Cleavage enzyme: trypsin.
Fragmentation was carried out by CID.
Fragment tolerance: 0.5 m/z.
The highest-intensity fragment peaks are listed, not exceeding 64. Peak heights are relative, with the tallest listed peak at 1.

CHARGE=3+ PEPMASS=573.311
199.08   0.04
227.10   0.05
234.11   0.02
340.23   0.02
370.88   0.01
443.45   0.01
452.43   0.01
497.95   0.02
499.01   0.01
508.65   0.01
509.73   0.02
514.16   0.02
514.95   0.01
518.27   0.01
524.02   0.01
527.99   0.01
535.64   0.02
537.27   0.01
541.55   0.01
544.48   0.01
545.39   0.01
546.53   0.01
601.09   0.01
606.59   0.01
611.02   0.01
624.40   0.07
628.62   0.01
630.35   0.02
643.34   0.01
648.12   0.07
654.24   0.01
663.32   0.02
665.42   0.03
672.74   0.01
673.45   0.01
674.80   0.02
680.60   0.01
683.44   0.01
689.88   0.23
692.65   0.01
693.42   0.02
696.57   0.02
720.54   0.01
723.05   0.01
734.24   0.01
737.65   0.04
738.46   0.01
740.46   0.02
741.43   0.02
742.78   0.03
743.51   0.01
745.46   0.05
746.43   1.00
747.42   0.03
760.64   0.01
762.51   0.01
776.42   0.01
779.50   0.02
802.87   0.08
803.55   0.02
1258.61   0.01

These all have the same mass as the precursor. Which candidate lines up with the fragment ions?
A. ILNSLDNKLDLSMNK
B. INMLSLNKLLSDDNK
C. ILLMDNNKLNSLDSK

C, sequence ILLMDNNKLNSLDSK.

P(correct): 99%
Fragment matches: {"a_2": 199.08, "b_2": 227.10, "b_3": 340.23, "y_13^3": 497.95, "y_11^2": 624.40, "y_6": 663.32, "y_12^2": 689.88, "b_13^2": 742.78, "y_13^2": 746.43, "y_14^2": 802.87}